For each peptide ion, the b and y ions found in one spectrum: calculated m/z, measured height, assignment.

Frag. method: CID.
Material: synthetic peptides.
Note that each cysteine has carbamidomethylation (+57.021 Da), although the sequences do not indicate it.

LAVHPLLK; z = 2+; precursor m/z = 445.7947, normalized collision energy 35
#1 m=147.113 h=50 y1+
#2 m=185.128 h=260 b2+
#3 m=211.132 h=20 b4++
#4 m=260.197 h=50 y2+
#5 m=284.197 h=110 b3+
#6 m=304.200 h=120 y5++
#7 m=316.200 h=20 b6++
#8 m=353.734 h=999 y6++
#9 m=372.742 h=50 b7++
#10 m=373.281 h=50 y3+
#11 m=389.253 h=470 y7++
#12 m=421.256 h=270 b4+
#13 m=470.334 h=480 y4+
#14 m=518.309 h=40 b5+
#15 m=607.393 h=519 y5+
#16 m=631.393 h=300 b6+
#17 m=706.461 h=599 y6+
#18 m=744.477 h=210 b7+
#19 m=777.498 h=100 y7+

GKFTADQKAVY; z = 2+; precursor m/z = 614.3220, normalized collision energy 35
#1 m=186.124 h=30 b2+
#2 m=281.150 h=40 y2+
#3 m=310.656 h=50 b6++
#4 m=333.192 h=40 b3+
#5 m=434.240 h=70 b4+
#6 m=438.732 h=60 b8++
#7 m=448.230 h=20 y8++
#8 m=474.251 h=100 b9++
#9 m=480.282 h=100 y4+
#10 m=505.277 h=90 b5+
#11 m=521.764 h=20 y9++
#12 m=523.785 h=999 b10++
#13 m=620.304 h=40 b6+
#14 m=723.367 h=40 y6+
#15 m=748.362 h=30 b7+
#16 m=794.404 h=50 y7+
#17 m=876.457 h=60 b8+
#18 m=895.452 h=90 y8+
#19 m=947.495 h=80 b9+
#20 m=1042.520 h=70 y9+
#21 m=1046.563 h=40 b10+

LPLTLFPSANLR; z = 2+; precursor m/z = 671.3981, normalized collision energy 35
#1 m=211.144 h=30 b2+
#2 m=324.228 h=30 b3+
#3 m=329.188 h=20 y6++
#4 m=402.246 h=30 y3+
#5 m=425.276 h=130 b4+
#6 m=459.264 h=20 y8++
#7 m=538.360 h=190 b5+
#8 m=560.315 h=40 y5+
#9 m=566.330 h=20 y10++
#10 m=614.856 h=250 y11++
#11 m=657.368 h=999 y6+
#12 m=685.428 h=170 b6+
#13 m=782.481 h=20 b7+
#14 m=804.436 h=819 y7+
#15 m=869.513 h=10 b8+
#16 m=917.520 h=230 y8+
#17 m=940.550 h=10 b9+
#18 m=1018.568 h=220 y9+
#19 m=1131.652 h=90 y10+
#20 m=1167.677 h=10 b11+

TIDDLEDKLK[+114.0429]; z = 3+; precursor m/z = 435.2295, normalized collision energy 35
#1 m=187.624 h=190 y2++
#2 m=215.139 h=100 b2+
#3 m=261.156 h=310 y1+
#4 m=309.184 h=20 y4++
#5 m=330.166 h=20 b3+
#6 m=374.240 h=50 y2+
#7 m=445.193 h=10 b4+
#8 m=487.761 h=40 y7++
#9 m=502.335 h=20 y3+
#10 m=522.266 h=999 b9++
#11 m=545.275 h=579 y8++
#12 m=558.277 h=40 b5+
#13 m=601.817 h=30 y9++
#14 m=617.362 h=90 y4+
#15 m=687.320 h=10 b6+
#16 m=746.404 h=50 y5+
#17 m=859.488 h=10 y6+

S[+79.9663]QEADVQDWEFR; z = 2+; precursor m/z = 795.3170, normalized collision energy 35
#1 m=296.064 h=110 b2+
#2 m=322.187 h=380 y2+
#3 m=425.107 h=210 b3+
#4 m=451.230 h=440 y3+
#5 m=490.235 h=30 y7++
#6 m=496.144 h=210 b4+
#7 m=547.749 h=20 y8++
#8 m=583.267 h=50 y9++
#9 m=611.171 h=200 b5+
#10 m=637.309 h=529 y4+
#11 m=647.789 h=310 y10++
#12 m=710.239 h=250 b6+
#13 m=711.818 h=90 y11++
#14 m=752.336 h=739 y5+
#15 m=838.298 h=100 b7+
#16 m=880.395 h=999 y6+
#17 m=953.325 h=130 b8+
#18 m=979.463 h=559 y7+
#19 m=1094.490 h=689 y8+
#20 m=1139.404 h=120 b9+
#21 m=1165.527 h=490 y9+
#22 m=1268.447 h=100 b10+
#23 m=1294.570 h=160 y10+
#24 m=1415.515 h=40 b11+

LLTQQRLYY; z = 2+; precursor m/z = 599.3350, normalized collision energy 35
#1 m=182.081 h=50 y1+
#2 m=227.175 h=90 b2+
#3 m=328.223 h=50 b3+
#4 m=345.145 h=370 y2+
#5 m=370.724 h=10 b6++
#6 m=427.266 h=80 b7++
#7 m=435.727 h=30 y6++
#8 m=456.282 h=20 b4+
#9 m=458.229 h=70 y3+
#10 m=486.251 h=320 y7++
#11 m=508.798 h=999 b8++
#12 m=542.793 h=20 y8++
#13 m=584.340 h=40 b5+
#14 m=614.330 h=90 y4+
#15 m=740.441 h=110 b6+
#16 m=742.388 h=150 y5+
#17 m=853.525 h=589 b7+
#18 m=870.447 h=120 y6+
#19 m=971.495 h=370 y7+
#20 m=1016.589 h=210 b8+